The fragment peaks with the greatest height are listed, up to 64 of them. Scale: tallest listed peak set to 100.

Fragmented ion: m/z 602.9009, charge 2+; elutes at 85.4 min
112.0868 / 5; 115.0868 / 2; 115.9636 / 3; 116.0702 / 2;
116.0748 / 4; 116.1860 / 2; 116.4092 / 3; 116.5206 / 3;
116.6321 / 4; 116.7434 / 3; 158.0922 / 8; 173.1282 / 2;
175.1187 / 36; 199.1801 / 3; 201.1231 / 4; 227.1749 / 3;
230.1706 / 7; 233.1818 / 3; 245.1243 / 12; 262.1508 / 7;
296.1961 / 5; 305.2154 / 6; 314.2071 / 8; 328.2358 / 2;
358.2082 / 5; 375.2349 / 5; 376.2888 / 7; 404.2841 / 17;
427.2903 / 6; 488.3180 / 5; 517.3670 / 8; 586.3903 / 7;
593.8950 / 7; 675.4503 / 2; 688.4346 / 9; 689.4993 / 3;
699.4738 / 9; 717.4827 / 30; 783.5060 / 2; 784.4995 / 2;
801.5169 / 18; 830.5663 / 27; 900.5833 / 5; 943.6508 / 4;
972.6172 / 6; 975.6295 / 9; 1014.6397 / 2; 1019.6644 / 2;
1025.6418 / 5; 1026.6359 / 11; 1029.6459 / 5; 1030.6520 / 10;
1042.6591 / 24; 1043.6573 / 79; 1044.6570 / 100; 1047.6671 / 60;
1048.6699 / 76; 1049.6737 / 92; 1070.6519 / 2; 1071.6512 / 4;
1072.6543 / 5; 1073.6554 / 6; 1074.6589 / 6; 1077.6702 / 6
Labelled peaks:
- y1, 175.1187
- y2, 262.1508
- y3, 375.2349
- y4, 488.3180
- y6, 688.4346
- y7, 801.5169
- b1, 404.2841
- b2, 517.3670
- b4, 717.4827
- b5, 830.5663
- b6, 943.6508
- y1-NH3, 158.0922
- y2-NH3, 245.1243
- y3-NH3, 358.2082
- y7-H2O, 783.5060
- y7-NH3, 784.4995
- b3-H2O, 586.3903
- b4-H2O, 699.4738
- a1, 376.2888
- prec-H2O++, 593.8950
- internal LSI-H2O, 296.1961
- internal LSI, 314.2071
- internal LSIL, 427.2903
- immonium R-NH3, 112.0868
- intact tag, 305.2154
Putative IDs: {"[+304.2071]-VLSILISR": "99%"}
PTMs: a TMTpro tag on the N-terminus
Calculated mass: 1203.7875 Da
Precursor error: -0.2 ppm
Share of listed intensity explained: 31%
Bonds covered: 6 of 7
From protein: Serine/threonine-protein phosphatase 6 regulatory subunit 3 (PPP6R3, Q5H9R7)
Residues: 127-134
Taxon: Homo sapiens
Precursor neutral mass: 1203.787 Da
Order not fixed by the main ion series: S3-I4

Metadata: Sample species: Homo sapiens. Sample details: material: cells. The peptides result from digestion with trypsin. Acquired with HCD fragmentation.